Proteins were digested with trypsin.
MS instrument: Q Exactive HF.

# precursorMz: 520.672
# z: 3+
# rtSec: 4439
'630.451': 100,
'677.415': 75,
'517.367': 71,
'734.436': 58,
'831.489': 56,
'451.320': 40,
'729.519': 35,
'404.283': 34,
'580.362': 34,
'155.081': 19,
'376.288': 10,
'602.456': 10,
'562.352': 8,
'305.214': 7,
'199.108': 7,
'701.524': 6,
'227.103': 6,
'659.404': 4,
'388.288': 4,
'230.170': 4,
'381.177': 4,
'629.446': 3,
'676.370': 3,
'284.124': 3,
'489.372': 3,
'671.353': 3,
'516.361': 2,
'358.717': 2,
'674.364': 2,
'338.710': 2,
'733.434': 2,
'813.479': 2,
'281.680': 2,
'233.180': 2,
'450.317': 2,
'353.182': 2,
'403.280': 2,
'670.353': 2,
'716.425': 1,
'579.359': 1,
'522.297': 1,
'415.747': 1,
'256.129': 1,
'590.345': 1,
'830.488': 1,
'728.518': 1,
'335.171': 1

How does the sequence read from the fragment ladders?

A neutral mass of 1558.994 Da follows from the precursor at m/z 520.672 with charge 3+.

Start at 19.018 (water plus a proton) and follow the y series from the C-terminus:
y1 451.320: +432.302 = K(+304.21)
y2 580.362: +129.042 = E
y3 677.415: +97.053 = P
y4 734.436: +57.021 = G
y5 831.489: +97.053 = P
Gap from the last y ion to MH+: 728.51 = a gap, left open

b series from the N-terminal end, starting value H+ (1.007):
b1 404.283: +403.276 = V with the terminal +304.21
b2 517.367: +113.084 = L/I
b3 630.451: +113.084 = L/I
b4 729.519: +99.068 = V

The matching sequence is [TMTpro]-VLLVPGPEK[TMTpro], which has a calculated mass of 1558.994 Da. Note that the steps do not separate L from I.

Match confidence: 99%
Fragment ions: 155.081 -> PG internal | 199.108 -> PE-CO internal | 227.103 -> PE internal | 281.680 -> y2-H2O++ | 284.124 -> GPE internal | 305.214 -> intact tag | 358.717 -> y4-H2O++ | 376.288 -> a1+ | 381.177 -> PGPE internal | 404.283 -> b1+ | 451.320 -> y1+ | 489.372 -> a2+ | 517.367 -> b2+ | 562.352 -> y2-H2O+ | 580.362 -> y2+ | 602.456 -> a3+ | 630.451 -> b3+ | 659.404 -> y3-H2O+ | 677.415 -> y3+ | 701.524 -> a4+ | 716.425 -> y4-H2O+ | 729.519 -> b4+ | 734.436 -> y4+ | 813.479 -> y5-H2O+ | 831.489 -> y5+